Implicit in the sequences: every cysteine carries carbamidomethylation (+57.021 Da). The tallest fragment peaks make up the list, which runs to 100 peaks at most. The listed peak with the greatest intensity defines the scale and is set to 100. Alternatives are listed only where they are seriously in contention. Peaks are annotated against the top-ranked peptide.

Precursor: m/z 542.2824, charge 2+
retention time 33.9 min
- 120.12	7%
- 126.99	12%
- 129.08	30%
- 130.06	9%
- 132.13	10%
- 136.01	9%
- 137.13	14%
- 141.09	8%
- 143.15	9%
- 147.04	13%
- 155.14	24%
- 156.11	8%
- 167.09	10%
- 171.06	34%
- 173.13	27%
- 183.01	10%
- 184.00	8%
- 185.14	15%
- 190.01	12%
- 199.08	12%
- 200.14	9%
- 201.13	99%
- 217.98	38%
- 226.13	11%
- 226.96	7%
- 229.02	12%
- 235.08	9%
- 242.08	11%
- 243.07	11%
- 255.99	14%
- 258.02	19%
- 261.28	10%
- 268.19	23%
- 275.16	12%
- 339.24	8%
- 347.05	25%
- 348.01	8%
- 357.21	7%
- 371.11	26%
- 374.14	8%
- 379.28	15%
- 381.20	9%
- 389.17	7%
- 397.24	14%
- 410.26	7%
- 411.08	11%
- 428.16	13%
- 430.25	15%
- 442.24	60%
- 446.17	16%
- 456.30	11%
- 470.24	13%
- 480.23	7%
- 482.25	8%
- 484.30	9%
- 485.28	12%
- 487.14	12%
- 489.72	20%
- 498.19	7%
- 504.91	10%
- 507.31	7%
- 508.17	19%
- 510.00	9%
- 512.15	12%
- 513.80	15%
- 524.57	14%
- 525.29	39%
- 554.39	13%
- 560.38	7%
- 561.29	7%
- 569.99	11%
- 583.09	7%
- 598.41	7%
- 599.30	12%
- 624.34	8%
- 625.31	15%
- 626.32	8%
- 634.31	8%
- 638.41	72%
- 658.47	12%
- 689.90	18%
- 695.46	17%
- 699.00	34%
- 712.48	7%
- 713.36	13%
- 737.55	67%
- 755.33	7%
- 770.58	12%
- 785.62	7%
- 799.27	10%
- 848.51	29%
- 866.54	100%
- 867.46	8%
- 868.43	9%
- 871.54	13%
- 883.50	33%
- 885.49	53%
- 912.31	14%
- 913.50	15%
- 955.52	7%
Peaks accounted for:
137.13,y1-H2O
155.14,y1
190.01,a2
217.98,b2
268.19,y2
347.05,b3
379.28,y3-H2O
397.24,y3
428.16,b4-H2O
446.17,b4
507.31,y4-H2O
513.80,y8++
525.29,y4
638.41,y5
737.55,y6
848.51,y7-H2O
866.54,y7
867.46,y7 13C
Best hit: GCEVIQEIK[Label:13C(6)15N(2)] 99%
Share of listed intensity explained: 31% | Cleavages seen: 8 of 8 | From protein: RNA-binding protein RO60 (RO60, P10155) | Organism: Homo sapiens | Observed mass: 1082.550 Da | Order taken from the database: none

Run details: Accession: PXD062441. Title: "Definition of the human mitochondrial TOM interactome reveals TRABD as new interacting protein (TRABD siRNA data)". The sample was prepared from Homo sapiens. Experimental condition: strain: HEK293 Flp-In T-REx; material: whole cell lysate; medium: SILAC DMEM high glucose with 10% dialyzed FBS; time: 72 h after siRNA transfection; silac mix: TRABD siRNA versus non-targeting siRNA. Digestion of the proteins employed trypsin. Acquisition details: instrument Orbitrap Ascend, fragmentation HCD. MS2 resolution: low (0.5 m/z tolerance).